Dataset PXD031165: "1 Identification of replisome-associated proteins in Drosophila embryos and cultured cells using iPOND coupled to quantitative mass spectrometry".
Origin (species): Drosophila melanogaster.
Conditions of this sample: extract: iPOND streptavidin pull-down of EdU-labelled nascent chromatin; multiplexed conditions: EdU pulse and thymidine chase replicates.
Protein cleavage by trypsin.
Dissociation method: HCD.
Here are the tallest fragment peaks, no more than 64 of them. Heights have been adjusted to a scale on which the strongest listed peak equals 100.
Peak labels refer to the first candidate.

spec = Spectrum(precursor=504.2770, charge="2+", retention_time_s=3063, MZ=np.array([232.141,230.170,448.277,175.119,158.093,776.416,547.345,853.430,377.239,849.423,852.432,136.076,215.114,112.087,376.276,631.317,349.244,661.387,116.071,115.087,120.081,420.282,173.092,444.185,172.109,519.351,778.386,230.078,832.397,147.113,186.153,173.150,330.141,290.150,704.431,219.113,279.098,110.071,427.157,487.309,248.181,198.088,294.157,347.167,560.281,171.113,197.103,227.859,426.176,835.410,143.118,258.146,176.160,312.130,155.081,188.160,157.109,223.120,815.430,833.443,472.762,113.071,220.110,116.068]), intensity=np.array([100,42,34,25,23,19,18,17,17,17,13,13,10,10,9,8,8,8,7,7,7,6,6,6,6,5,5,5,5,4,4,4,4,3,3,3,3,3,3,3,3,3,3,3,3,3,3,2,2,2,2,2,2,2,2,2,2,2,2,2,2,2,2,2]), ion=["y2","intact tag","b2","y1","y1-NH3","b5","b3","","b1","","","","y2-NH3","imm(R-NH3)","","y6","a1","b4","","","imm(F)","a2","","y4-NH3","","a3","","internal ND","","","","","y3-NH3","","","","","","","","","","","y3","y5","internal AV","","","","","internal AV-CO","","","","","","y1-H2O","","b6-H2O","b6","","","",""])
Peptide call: (+229.16)-FAVNDGR
Estimated confidence: 0.99
Other possibilities: none
Modifications: a TMT 6/10/11-plex tag on the N-terminus
Molecular formula: C41[13C]4H71N12[15N]O13
Precursor error: -0.4 ppm
Share of listed intensity explained: 68%
Neutral mass: 1006.539 Da
Order taken from the database: none